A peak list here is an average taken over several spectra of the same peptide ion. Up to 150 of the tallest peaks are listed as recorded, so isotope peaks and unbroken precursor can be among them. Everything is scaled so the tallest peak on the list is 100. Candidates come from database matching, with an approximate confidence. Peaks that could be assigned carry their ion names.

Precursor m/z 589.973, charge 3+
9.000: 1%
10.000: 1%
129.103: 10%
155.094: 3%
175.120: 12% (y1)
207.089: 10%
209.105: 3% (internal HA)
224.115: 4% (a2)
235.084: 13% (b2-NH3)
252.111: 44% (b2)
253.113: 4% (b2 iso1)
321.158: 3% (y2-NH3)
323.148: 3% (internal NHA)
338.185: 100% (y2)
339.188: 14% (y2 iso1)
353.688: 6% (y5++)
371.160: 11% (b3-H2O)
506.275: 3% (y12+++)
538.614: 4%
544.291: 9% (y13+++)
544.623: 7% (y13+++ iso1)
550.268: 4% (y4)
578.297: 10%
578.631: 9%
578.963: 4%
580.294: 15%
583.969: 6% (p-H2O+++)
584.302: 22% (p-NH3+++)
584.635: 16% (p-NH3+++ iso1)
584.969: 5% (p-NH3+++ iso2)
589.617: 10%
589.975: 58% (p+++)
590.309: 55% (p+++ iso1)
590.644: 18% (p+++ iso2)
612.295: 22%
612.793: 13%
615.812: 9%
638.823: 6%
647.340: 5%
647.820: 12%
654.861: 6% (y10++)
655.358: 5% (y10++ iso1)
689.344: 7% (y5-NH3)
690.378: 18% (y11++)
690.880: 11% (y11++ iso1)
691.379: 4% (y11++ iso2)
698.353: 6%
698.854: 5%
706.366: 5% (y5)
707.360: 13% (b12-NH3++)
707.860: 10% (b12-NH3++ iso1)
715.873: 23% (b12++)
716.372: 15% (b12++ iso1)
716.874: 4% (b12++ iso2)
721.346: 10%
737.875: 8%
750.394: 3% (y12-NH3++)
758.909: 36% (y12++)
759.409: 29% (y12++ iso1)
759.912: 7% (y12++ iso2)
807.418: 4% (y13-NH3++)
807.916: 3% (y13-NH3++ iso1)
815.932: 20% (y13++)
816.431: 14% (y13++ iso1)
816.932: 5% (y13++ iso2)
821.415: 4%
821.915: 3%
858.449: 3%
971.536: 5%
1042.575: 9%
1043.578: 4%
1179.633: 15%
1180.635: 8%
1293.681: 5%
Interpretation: HNHALVFKDRPDYR [99%]
Modifications: none | Calculated monoisotopic mass: 1766.8965 Da | Matched intensity: 74% | Bonds covered: 8 of 13 | Protein match: Exoribonuclease 2 (rnb, P30850) | Residues: 352-365 | Organism: Escherichia coli

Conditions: Sample source (organism): Escherichia coli. Method used for fragmentation: HCD.